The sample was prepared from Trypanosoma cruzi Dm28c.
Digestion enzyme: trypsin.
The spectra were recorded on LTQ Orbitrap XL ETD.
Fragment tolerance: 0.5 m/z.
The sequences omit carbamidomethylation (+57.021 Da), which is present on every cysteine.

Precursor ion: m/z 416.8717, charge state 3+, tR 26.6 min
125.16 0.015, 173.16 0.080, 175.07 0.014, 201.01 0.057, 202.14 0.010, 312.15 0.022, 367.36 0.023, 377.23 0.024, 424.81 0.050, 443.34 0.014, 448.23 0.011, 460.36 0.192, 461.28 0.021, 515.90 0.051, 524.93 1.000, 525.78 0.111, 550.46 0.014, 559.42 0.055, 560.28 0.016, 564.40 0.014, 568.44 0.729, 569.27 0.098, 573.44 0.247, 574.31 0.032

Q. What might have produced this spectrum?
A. LSEADREAMAR (99%)

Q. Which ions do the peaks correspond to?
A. 173.16 = a2, 201.01 = b2, 312.15 = b3-18, 367.36 = y6(2+), 377.23 = y3, 424.81 = y7(2+), 460.36 = y8(2+), 524.93 = y9(2+), 568.44 = y10(2+)

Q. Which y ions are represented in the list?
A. y3, y6, y7, y8, y9 and y10.

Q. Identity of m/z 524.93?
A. The peak at m/z 524.93 is y9(2+): the last 9 residues (EADREAMAR), charge 2+.